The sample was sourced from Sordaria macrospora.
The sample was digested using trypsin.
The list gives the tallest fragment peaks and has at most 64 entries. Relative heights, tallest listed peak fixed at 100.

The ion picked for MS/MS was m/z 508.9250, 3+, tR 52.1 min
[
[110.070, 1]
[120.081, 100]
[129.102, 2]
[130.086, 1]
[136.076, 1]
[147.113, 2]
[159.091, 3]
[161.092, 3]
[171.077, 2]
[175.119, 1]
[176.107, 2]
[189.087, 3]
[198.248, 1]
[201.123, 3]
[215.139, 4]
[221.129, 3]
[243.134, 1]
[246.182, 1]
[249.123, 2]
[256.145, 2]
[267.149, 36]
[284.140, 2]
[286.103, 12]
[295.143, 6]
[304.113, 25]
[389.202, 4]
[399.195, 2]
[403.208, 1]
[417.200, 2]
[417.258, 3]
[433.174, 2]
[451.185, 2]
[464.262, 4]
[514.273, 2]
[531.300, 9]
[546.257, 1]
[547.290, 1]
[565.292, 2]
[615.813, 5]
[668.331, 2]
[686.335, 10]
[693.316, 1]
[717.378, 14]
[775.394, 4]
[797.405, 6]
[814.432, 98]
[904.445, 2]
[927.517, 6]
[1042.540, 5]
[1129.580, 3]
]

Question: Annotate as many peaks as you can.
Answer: y1 +K (147.11) | y3 +NR (417.26) | y4 +N (531.30) | y5 +W (717.38) | y6 +P (814.43) | y7 +L (927.52) | y7 2+ (464.26) | y8 +D (1042.54) | y9 +S (1129.58) | y9 2+ (565.29) | y10 2+ +T (615.81) | b2 +FF (295.14) | y1-H2O (129.10) | y1-NH3 (130.09) | y4-NH3 (514.27) | y6-NH3 (797.41) | a2 (267.15) | TS-CO internal (161.09) | TS-H2O internal (171.08) | TS internal (189.09) | FT-CO internal (221.13) | FT internal (249.12) | PW-CO internal (256.15) | PW internal (284.14) | TSD-H2O internal (286.10) | TSD internal (304.11) | TSDL internal (417.20) | FTSD internal (451.19) | PWNNR internal (668.33) | F immonium (120.08) | W immonium (159.09)

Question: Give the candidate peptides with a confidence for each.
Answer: FFTSDLPWNNRK
Est. probability: 0.99
Close rivals: none close